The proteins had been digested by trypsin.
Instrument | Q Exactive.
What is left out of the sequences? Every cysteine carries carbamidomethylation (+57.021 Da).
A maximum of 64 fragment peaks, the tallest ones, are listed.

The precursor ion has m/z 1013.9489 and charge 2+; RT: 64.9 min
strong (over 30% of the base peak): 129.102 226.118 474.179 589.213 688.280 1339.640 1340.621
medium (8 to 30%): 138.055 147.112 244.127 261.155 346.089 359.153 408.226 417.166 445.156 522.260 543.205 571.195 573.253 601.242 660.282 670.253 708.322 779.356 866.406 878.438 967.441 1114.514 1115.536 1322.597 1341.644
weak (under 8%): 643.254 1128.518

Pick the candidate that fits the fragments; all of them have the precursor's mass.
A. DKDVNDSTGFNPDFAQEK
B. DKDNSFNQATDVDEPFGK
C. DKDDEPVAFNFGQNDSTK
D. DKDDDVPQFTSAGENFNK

Candidate D: DKDDDVPQFTSAGENFNK. A count of matched b and y ions gives 4 for A, 3 for B, 4 for C and 16 for D.

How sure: firm, 99%
Explained peaks: 129.102 y_1-H2O; 147.112 y_1; 226.118 b_2-H2O; 244.127 b_2; 261.155 y_2; 346.089 internal DDD; 359.153 b_3; 408.226 y_3; 445.156 internal DDDV; 474.179 b_4; 522.260 y_4; 571.195 b_5-H2O; 589.213 b_5; 660.282 b_12 2+; 670.253 b_6-H2O; 688.280 b_6; 708.322 y_6; 779.356 y_7; 866.406 y_8; 967.441 y_9; 1114.514 y_10; 1322.597 y_12-NH3; 1339.640 y_12